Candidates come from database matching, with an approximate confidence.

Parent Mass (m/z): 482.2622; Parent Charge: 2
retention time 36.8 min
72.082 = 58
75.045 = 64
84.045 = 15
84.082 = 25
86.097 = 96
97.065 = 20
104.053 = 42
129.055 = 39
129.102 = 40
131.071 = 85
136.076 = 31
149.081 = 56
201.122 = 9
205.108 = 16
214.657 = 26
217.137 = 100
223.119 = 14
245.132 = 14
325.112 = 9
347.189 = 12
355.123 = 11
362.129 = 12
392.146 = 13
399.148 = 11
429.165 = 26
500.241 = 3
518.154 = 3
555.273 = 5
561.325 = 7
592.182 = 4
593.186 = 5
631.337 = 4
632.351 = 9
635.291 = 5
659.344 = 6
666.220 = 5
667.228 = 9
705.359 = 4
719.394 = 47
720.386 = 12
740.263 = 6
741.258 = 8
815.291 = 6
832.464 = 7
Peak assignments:
  347.19 y3 +AEK
  561.33 y5 +TL
  632.35 y6 +A
  719.39 y7 +S
  832.46 y8 +L
  245.13 b2 +ML
  129.10 y1-H2O
  217.14 a2
  84.05 imm E-H2O
  84.08 imm K-NH3
  86.10 imm L/I
  104.05 imm M
ID: MLSATLAEK
Certainty: 0.99
Modified residues: none
Formula: C41H74N10O14S
Monoisotopic mass: 962.5107 Da
Mass error: -0.9 ppm
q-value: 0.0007
Protein: Rhoptry neck protein 2 (PF3D7_1452000, Q8IKV6)
Location: 1502-1510

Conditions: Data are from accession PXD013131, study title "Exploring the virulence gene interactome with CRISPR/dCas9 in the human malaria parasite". Species sampled: Plasmodium falciparum 3D7. Sample conditions: strain: 3D7. Digestion was done with trypsin. Which instrument and fragmentation? Q Exactive HF-X and HCD.